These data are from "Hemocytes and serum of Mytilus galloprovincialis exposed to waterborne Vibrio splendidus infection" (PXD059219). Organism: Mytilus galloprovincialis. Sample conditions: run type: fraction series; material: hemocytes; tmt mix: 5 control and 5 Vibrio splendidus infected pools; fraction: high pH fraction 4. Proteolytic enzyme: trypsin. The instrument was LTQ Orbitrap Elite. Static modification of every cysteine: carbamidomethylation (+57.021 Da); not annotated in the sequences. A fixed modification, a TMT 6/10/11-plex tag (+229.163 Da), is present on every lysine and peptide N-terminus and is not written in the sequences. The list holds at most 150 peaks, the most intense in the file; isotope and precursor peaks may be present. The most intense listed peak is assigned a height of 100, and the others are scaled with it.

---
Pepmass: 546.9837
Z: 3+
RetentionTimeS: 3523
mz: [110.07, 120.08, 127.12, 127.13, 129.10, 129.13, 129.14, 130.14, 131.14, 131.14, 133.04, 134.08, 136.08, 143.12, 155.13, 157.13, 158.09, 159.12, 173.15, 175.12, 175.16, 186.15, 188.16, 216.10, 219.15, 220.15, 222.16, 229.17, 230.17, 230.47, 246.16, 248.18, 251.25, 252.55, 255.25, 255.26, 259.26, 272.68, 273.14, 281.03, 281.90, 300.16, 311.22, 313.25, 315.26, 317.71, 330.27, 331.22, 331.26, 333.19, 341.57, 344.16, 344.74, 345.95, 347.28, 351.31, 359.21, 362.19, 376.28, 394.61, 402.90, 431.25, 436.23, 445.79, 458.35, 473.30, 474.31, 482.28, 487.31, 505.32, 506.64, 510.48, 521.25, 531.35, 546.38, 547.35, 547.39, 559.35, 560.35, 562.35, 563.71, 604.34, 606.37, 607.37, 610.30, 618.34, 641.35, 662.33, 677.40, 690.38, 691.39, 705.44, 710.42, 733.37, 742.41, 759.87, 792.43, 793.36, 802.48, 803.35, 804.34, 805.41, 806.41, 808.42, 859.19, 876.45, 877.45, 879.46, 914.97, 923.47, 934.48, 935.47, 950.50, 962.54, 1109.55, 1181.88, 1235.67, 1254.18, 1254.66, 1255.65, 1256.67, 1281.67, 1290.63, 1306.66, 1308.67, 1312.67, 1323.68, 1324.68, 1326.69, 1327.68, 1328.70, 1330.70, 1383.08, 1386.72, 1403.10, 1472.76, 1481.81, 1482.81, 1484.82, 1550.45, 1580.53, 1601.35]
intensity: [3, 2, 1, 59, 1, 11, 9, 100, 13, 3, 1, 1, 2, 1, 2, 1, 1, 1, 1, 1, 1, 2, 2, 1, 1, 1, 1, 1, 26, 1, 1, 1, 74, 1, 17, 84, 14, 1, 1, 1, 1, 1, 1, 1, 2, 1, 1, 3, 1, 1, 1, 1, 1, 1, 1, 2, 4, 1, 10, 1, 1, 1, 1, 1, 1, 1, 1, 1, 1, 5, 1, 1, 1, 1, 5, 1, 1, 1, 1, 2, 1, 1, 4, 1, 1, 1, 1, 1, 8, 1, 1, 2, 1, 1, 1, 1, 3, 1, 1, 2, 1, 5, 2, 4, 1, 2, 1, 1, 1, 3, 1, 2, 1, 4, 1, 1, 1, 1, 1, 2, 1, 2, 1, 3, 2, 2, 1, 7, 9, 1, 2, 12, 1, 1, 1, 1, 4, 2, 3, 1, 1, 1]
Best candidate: EKMDATEK
Match confidence: highly likely, 90%
Next best: none close
Mods: only the fixed ones; Calculated monoisotopic mass: 1637.9267 Da; Mass error: +1.6 ppm; Share of listed intensity explained: 44%; Bonds covered: 7 of 7; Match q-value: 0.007; Order taken from the database: none
Fragment assignments: {"376.28": "y1", "505.32": "y2", "606.37": "y3", "677.40": "y4", "792.43": "y5", "923.47": "y6", "359.21": "b1", "962.54": "b4", "487.31": "y2-H2O", "331.22": "a1", "230.17": "tag ion", "127.12": "tag reporter", "127.13": "tag reporter", "129.13": "tag reporter", "129.14": "tag reporter", "130.14": "tag reporter", "131.14": "tag reporter", "131.14": "tag reporter", "607.37": "y3 M+1"}